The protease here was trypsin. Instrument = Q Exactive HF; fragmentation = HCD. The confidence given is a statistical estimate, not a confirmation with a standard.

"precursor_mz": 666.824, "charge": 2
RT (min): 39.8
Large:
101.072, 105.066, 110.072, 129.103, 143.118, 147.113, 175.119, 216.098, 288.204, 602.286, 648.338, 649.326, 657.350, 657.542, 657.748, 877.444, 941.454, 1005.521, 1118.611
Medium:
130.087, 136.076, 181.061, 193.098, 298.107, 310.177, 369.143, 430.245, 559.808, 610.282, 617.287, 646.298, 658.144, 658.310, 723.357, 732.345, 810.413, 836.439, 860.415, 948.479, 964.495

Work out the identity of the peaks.
imm Q at 101.072; imm H at 110.072; y1-H2O at 129.103; y1-NH3 at 130.087; y1 at 147.113; y2 at 298.107; y3 at 369.143; y5 at 610.282; parent-NH3++ at 658.310; b6 at 723.357; b7 at 836.439; b8 at 964.495

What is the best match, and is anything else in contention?
1. SDRHNLLQAC[Trioxidation]K (very likely, 90%)

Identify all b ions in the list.
b6, b7 and b8.

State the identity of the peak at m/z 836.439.
For m/z 836.439, the assignment is b7: the first 7 residues (SDRHNLL), charge 1+.

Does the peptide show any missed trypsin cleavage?
The peptide has 1, after R3.